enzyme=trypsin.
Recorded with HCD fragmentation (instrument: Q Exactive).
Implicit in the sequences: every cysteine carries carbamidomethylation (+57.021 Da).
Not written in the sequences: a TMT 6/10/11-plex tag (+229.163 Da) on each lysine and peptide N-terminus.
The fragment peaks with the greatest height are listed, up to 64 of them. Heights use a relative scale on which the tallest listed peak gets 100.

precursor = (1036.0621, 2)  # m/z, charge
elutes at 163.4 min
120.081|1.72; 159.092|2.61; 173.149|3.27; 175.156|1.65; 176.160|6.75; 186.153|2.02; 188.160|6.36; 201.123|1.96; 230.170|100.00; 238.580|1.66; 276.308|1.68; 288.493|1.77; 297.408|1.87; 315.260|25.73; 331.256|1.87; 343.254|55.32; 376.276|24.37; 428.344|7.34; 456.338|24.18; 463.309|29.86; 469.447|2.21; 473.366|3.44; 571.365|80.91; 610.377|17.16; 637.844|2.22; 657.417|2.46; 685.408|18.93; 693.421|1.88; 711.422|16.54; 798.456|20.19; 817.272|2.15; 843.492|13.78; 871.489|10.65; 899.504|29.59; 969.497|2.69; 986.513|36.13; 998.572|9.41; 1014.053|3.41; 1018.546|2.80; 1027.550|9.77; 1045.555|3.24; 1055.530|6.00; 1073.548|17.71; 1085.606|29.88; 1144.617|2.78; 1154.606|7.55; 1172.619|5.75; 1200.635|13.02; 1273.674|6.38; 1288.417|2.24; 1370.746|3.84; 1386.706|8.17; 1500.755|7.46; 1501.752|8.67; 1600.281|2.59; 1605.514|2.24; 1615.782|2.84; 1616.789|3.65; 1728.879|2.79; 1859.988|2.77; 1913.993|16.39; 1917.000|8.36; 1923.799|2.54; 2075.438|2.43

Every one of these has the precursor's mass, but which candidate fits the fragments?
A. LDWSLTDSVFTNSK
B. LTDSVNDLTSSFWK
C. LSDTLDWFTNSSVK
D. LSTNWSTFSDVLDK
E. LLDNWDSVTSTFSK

E, which is LLDNWDSVTSTFSK.

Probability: 0.99
Fragment assignments: y1 at 376.276, y2 at 463.309, y3 at 610.377, y4 at 711.422, y5 at 798.456, y6 at 899.504, y7 at 998.572, y8 at 1085.606, y9 at 1200.635, y10 at 1386.706, y11 at 1500.755, y12 at 1615.782, y13 at 1728.879, b1 at 343.254, b2 at 456.338, b3 at 571.365, b4 at 685.408, b5 at 871.489, b6 at 986.513, b7 at 1073.548, b8 at 1172.619, b9 at 1273.674, b6-NH3 at 969.497, b7-H2O at 1055.530, b8-H2O at 1154.606, a1 at 315.260, a2 at 428.344, a4 at 657.417, a5 at 843.492, a7 at 1045.555, a8 at 1144.617, parent-NH3++ at 1027.550, internal VT at 201.123, F immonium at 120.081, W immonium at 159.092, cleaved tag at 230.170, y11 isotope at 1501.752, y12 isotope at 1616.789